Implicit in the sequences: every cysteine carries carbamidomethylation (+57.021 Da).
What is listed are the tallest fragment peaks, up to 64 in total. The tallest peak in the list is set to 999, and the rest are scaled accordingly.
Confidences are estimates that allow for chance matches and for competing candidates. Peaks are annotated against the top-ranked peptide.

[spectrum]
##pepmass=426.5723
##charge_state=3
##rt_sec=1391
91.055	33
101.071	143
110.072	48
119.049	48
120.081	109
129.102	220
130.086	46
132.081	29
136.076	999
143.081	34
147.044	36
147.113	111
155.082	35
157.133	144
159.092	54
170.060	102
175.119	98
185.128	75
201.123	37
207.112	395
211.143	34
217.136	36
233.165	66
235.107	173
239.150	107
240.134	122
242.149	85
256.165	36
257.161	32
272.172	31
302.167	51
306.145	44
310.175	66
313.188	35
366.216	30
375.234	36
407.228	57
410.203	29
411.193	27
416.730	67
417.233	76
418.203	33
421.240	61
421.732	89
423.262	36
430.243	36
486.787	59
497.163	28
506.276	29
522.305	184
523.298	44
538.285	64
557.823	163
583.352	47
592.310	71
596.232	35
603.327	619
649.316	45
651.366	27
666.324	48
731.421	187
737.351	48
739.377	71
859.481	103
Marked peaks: 175.119 y1 +R | 375.234 y3 +SI | 506.276 y4 +M | 603.327 y5 +P | 302.167 y5++ | 731.421 y6 +K | 366.216 y6++ | 859.481 y7 +Q | 430.243 y7++ | 486.787 y8++ +L | 522.305 y9++ +A | 557.823 y10++ +A | 235.107 b2 +YA | 306.145 b3 +A | 421.240 y7-H2O++ | 421.732 y7-NH3++ | 207.112 a2 | 143.081 internal AA | 157.133 internal AL-CO | 185.128 internal AL | 201.123 internal SI | 242.149 internal LQ | 256.165 internal AAL | 257.161 internal QK | 313.188 internal ALQ | 101.071 Imm-Q | 136.076 Imm-Y
Proposed sequence: YAALQKPMSIR (high, 99%)
Modifications: none | Formula: C57H96N16O15S | Precursor mass error: -0.9 ppm | Intensity explained: 65% | Bond coverage: 9 of 10 | Precursor neutral mass: 1276.695 Da | Order taken from the database: S9-I10

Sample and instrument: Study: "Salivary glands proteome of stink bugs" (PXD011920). Conditions of this sample: material: salivary glands (mature females); extract: soluble protein, trypsin digest. The protease here was trypsin. Acquisition instrument: Q Exactive Plus.